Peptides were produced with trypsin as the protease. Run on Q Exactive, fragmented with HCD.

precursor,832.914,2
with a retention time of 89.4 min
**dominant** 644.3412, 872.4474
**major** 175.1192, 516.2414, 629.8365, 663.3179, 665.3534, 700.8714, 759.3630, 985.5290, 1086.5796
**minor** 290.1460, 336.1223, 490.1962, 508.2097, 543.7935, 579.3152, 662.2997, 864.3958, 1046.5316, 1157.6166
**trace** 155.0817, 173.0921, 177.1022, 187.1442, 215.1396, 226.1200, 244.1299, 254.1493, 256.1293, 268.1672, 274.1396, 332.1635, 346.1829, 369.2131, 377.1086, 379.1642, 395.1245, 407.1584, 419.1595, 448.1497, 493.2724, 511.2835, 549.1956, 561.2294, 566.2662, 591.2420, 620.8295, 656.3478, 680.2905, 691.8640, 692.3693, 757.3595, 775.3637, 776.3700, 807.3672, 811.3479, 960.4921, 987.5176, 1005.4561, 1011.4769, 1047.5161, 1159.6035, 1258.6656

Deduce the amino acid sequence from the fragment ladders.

With a charge of 2+, the precursor at m/z 832.914 amounts to 1663.813 Da as a neutral molecule.

y ladder from the C-terminus, baseline water + proton = 19.018:
y1 175.1192: +156.1014 = R
y2 290.1460: +115.0268 = D
y4 516.2414: +226.0954 = perhaps E + P (order unknown)
y5 644.3412: +128.0998 = K
y6 759.3630: +115.0218 = D
y7 872.4474: +113.0844 = L/I
y8 985.5290: +113.0816 = L/I
y9 1086.5796: +101.0506 = T
y10 1157.6166: +71.0370 = A
y11 1258.6656: +101.0490 = T
Spacing between the final y ion and MH+: 406.16 = a gap, not read here

b ions, from the N-terminus, starting at a proton (1.007):
b(n) 336.1223: +335.1150 = a gap, not read here
b(n) 407.1584: +71.0361 = A
b(n) 508.2097: +101.0513 = T
b(n) 680.2905: +172.0808 = perhaps A + T (order unknown)

These steps get as far as <gap 335.1150>ATATLLDK<gap 226.0954>DR, leaving the gaps open. Each L may be isoleucine.

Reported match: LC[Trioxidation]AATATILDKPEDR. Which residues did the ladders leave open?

335.1150 = LC[Trioxidation]A (calculated 335.115)
226.0954 = PE (calculated 226.095)
Its calculated mass is 1663.809 Da, and the precursor gives 1663.813.

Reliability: very likely
Fragment assignments: 155.0817: AT-18 internal | 173.0921: AT internal | 175.1192: y1 | 187.1442: TI-28 internal | 215.1396: TI internal | 244.1299: DK internal | 256.1293: TAT-18 internal | 274.1396: TAT internal | 290.1460: y2 | 336.1223: b3 | 379.1642: a4 | 395.1245: C[Trioxidation]AAT internal | 407.1584: b4 | 490.1962: b5-18 | 493.2724: y8^2 | 508.2097: b5 | 516.2414: y4 | 543.7935: y9^2 | 561.2294: b6-18 | 579.3152: y10^2 | 620.8295: y11-18^2 | 629.8365: y11^2 | 644.3412: y5 | 656.3478: y12-18^2 | 665.3534: y12^2 | 680.2905: b7 | 691.8640: y13-18^2 | 692.3693: y13-18^2 iso1 | 700.8714: y13^2 | 759.3630: y6 | 775.3637: b8-18 | 776.3700: y14^2 | 872.4474: y7 | 985.5290: y8 | 1086.5796: y9 | 1157.6166: y10 | 1258.6656: y11